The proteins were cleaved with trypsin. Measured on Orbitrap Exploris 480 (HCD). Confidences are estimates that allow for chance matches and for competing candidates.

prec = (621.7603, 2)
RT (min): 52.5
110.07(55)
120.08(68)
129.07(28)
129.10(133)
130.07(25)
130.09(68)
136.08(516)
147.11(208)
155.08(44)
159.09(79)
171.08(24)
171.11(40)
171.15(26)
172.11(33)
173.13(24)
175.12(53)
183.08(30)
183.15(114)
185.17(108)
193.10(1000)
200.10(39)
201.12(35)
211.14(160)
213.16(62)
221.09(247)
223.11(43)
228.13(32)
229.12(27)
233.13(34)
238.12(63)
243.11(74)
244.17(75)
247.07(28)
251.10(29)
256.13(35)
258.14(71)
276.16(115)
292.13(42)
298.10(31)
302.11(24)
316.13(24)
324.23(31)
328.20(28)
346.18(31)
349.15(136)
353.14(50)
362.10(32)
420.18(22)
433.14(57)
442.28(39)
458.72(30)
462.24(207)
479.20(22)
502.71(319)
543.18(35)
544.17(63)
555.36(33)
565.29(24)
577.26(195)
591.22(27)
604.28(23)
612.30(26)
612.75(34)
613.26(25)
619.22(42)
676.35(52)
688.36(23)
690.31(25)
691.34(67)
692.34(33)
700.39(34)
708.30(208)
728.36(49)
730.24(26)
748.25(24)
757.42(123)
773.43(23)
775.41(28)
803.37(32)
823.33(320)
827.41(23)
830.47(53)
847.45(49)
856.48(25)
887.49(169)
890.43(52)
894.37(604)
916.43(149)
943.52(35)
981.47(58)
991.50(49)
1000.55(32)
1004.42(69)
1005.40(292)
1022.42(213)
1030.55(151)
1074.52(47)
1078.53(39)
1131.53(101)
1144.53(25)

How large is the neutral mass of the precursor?
M = (m/z − 1.00728) × 2 = 1241.506 Da.

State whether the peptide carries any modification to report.
No modifications to list.

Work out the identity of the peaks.
* 129.10 = y1-H2O
* 130.09 = y1-NH3
* 136.08 = Y immonium
* 147.11 = y1
* 159.09 = W immonium
* 172.11 = internal QA-CO
* 193.10 = a2
* 200.10 = internal QA
* 221.09 = b2
* 247.07 = internal DM
* 258.14 = y2-H2O
* 276.16 = y2
* 292.13 = internal YQ
* 302.11 = internal DW
* 316.13 = internal WE
* 349.15 = b3
* 362.10 = internal DMD
* 420.18 = b4
* 433.14 = internal ADMD
* 462.24 = y3
* 502.71 = y8-H2O^2
* 577.26 = y4
* 612.75 = precursor-H2O^2
* 708.30 = y5
* 823.33 = y6
* 894.37 = y7
* 1004.42 = y8-H2O
* 1005.40 = y8-NH3
* 1022.42 = y8

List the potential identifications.
GYQADMDWEK
Estimated confidence: 99%

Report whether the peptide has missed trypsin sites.
It has none.

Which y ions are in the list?
y1, y2, y3, y4, y5, y6, y7 and y8.